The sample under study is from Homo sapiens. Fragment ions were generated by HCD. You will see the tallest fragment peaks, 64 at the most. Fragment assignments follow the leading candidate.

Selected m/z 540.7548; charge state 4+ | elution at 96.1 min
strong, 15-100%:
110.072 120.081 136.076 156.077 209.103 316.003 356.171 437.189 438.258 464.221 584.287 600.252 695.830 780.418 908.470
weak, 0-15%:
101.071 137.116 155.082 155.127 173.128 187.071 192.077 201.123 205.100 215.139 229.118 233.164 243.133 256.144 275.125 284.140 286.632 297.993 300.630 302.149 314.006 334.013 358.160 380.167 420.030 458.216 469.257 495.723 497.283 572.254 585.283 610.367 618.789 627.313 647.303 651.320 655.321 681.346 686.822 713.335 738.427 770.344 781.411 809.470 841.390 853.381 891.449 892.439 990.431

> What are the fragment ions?
ion	m/z
y1 +H	156.077
y3 +SH	380.167
y6 +GTI	651.320
y8 +SD	853.381
y9 +H	990.431
y9(2+)	495.723
y11(2+) +FV	618.789
y12(2+) +G	647.303
y13(2+) +P	695.830
y13(3+)	464.221
b2 +AH	209.103
b3 +F	356.171
b4 +L	469.257
b5 +D	584.287
b6 +A	655.321
b7 +D	770.344
y2-H2O	275.125
y13-H2O(2+)	686.822
internal PGF	302.149
Imm-H	110.072
Imm-F	120.081

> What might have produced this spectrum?
AHFLDADPGFVHSDGTISHH
Reliability: very high, 99%

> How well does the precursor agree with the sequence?
Taking 540.7528 as the calculated m/z, the error equals +3.7 ppm.

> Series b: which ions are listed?
b2, b3, b4, b5, b6 and b7.

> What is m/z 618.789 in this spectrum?
The peak at m/z 618.789 is the ion y11(2+), which here means the last 11 residues (FVHSDGTISHH), charge 2+.

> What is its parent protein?
Platelet-activating factor acetylhydrolase IB subunit alpha1 (PAFAH1B3, Q15102), residues 169 to 188.